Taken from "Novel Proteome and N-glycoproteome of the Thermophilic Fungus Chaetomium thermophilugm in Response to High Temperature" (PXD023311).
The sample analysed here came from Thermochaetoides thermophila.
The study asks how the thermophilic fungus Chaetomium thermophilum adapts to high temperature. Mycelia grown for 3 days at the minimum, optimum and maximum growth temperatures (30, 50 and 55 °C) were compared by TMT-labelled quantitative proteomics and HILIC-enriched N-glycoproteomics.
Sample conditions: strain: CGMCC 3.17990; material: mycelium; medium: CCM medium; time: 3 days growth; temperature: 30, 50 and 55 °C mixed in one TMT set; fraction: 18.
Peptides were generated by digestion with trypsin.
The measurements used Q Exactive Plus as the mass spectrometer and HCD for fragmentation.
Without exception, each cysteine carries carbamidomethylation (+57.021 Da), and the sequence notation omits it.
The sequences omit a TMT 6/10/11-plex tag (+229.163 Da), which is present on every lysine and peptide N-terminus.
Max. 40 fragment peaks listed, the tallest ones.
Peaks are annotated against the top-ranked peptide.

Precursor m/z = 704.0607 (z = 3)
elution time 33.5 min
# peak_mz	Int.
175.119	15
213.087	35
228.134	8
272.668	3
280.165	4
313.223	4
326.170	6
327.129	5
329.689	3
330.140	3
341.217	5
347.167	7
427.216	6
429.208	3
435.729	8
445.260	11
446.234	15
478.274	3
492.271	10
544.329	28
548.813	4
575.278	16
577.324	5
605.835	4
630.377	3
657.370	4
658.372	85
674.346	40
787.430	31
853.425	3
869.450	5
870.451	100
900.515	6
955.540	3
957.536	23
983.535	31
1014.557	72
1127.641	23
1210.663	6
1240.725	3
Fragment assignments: y1+ 175.119, int(PD) 213.087, int(IGG) 228.134, int(PDI) 326.170, int(NPD) 327.129, y3-NH3+ 330.140, int(IIGG) 341.217, y3+ 347.167, y4-NH3+ 429.208, b2+ 445.260, y4+ 446.234, b3+ 544.329, y5+ 575.278, a4+ 630.377, b4+ 658.372, y6+ 674.346, y7+ 787.430, b6-NH3+ 853.425, b6+ 870.451, y8+ 900.515, a7+ 955.540, y9+ 957.536, b7+ 983.535, y10+ 1014.557, y11+ 1127.641, b10+ 1210.663, y12+ 1240.725
ID: NTVNPDIIGGLIVEVGDR (confidence 99%)
Chemical formula: C89[13C]4H157N24[15N]O30 | Monoisotopic mass: 2109.1633 Da | Precursor mass error: -1.4 ppm | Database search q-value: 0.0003 | Protein: ATP synthase subunit 5, mitochondrial (CTHT_0005850, G0RY90) | Residues: 187-204 | Taxon: Chaetomium thermophilum | Observed mass: 2109.160 Da | Stretches of unproven order: N1-T2, P5-D6, G16-D17